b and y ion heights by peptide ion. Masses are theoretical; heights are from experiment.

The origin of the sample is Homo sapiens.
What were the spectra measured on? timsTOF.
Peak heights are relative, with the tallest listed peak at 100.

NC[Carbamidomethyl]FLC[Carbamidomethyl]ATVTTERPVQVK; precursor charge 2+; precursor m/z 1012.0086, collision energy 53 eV
275.081=31.4 b2
422.149=53.3 b3
535.233=100.0 b4
570.361=25.5 y5
695.264=23.4 b5
766.301=24.1 b6
855.505=56.9 y7
956.552=8.0 y8
1057.600=49.6 y9
1156.668=7.3 y10
1257.716=28.5 y11
1328.753=19.7 y12
1488.784=29.2 y13

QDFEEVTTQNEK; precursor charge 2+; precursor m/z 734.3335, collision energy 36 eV
244.093=100.0 b2
390.198=46.8 y3
391.161=45.1 b3
619.305=34.1 y5
649.246=38.7 b5
720.352=44.5 y6
819.421=56.6 y7
948.463=43.9 y8

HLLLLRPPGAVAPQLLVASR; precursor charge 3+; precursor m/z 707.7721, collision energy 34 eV
364.234=35.4 b3
442.272=46.6 y8^2+
590.402=13.5 b5
619.890=37.6 b12^2+
746.504=75.3 b6
766.457=45.5 y15^2+
883.536=41.0 y8
936.083=100.0 y18^2+
992.625=14.6 y19^2+
1068.668=19.7 b10

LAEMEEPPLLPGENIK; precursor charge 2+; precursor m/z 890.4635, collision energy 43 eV
314.171=41.6 b3
374.240=57.0 y3
445.212=16.8 b4
574.254=18.1 b5
657.357=100.0 y6
703.297=89.3 b6
770.441=52.3 y7
800.349=35.6 b7
897.402=25.5 b8
980.578=41.6 y9
1010.486=47.7 b9
1077.630=39.6 y10
1123.570=28.2 b10
1206.673=18.1 y11
1406.687=42.3 b13

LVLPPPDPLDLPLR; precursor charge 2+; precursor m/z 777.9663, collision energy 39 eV
213.160=30.2 b2
326.244=47.3 b3
385.256=46.5 y3
423.297=34.1 b4
498.340=72.9 y4
520.349=65.9 b5
613.367=22.5 y5
726.451=76.8 y6
823.504=66.7 y7
938.531=100.0 y8
942.566=26.4 b9
1035.583=69.0 y9
1132.636=60.4 y10
1229.689=45.7 y11
1342.773=41.1 y12

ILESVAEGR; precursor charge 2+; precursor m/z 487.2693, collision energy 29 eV
227.175=44.2 b2
232.140=88.0 y2
356.218=45.2 b3
361.183=45.6 y3
432.220=27.2 y4
443.250=24.4 b4
531.289=46.5 y5
613.356=33.6 b6
618.321=100.0 y6
747.363=91.7 y7
799.420=23.0 b8
860.447=36.9 y8

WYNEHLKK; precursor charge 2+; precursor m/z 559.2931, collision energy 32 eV
275.208=68.7 y2
388.292=42.0 y3
525.351=52.7 y4
654.393=73.3 y5
730.294=6.9 b5
768.436=100.0 y6
843.378=44.3 b6
931.500=67.2 y7
971.473=14.5 b7

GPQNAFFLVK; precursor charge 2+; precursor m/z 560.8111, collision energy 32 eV
359.265=55.6 y3
397.183=61.5 b4
468.220=74.8 b5
506.334=100.0 y4
615.289=48.9 b6
653.402=54.1 y5
724.439=25.9 y6
762.357=43.0 b7
838.482=65.2 y7
966.541=36.3 y8

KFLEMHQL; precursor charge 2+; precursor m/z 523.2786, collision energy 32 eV
397.219=100.0 y3
518.297=60.2 b4
528.260=76.1 y4
649.338=53.1 b5
657.302=91.2 y5
770.387=61.1 y6
786.397=8.0 b6
914.455=41.6 b7
917.455=32.7 y7